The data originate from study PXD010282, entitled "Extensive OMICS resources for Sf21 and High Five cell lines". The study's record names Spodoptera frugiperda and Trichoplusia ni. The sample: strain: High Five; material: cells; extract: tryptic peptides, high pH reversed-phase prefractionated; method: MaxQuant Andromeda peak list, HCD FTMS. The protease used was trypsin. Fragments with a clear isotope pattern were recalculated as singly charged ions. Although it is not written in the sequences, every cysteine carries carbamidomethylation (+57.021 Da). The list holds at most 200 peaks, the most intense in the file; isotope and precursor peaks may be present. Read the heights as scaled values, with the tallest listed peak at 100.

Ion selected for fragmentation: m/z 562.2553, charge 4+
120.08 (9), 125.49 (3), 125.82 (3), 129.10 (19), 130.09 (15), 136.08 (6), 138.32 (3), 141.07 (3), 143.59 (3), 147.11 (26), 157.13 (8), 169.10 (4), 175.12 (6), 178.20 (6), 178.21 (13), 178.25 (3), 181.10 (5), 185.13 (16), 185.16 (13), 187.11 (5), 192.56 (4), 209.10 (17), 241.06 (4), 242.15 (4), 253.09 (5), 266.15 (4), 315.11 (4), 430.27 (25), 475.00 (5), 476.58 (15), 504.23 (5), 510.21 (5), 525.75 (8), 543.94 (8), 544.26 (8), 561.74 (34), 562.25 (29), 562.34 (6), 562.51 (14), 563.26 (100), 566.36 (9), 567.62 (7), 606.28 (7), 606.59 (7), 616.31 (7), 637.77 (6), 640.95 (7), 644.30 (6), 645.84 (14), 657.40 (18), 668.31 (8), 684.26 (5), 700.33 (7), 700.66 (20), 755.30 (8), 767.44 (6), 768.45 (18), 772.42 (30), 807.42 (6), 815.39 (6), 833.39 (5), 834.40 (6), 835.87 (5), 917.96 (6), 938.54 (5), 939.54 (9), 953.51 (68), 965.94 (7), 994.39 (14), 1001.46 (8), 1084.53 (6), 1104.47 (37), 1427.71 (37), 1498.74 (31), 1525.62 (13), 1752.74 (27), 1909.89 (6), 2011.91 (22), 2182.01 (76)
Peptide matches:
- M[Oxidation]PADDAMAHAYFHDLNPSVK, 95%
Modifications: oxidation on M1
Molecular formula: C98H144N26O31S2
Calculated mass: 2244.9932 Da
Precursor error: -0.5 ppm
Intensity explained: 33%
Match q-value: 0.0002
Peak labels: 120.08 = imm F; 129.10 = y1-H2O; 130.09 = y1-NH3; 136.08 = imm Y; 147.11 = y1; 181.10 = b2-CH4SO; 430.27 = y4; 476.58 = y12+++; 543.94 = y14+++; 567.62 = y15+++; 644.30 = y17+++; 645.84 = y11++; 657.40 = y6; 700.33 = y19+++; 755.30 = b8-CH4SO; 772.42 = y7; 815.39 = y14++; 965.94 = y17++; 1001.46 = y18++; 1427.71 = y12; 1498.74 = y13; 1525.62 = b14-CH4SO; 1752.74 = b16-CH4SO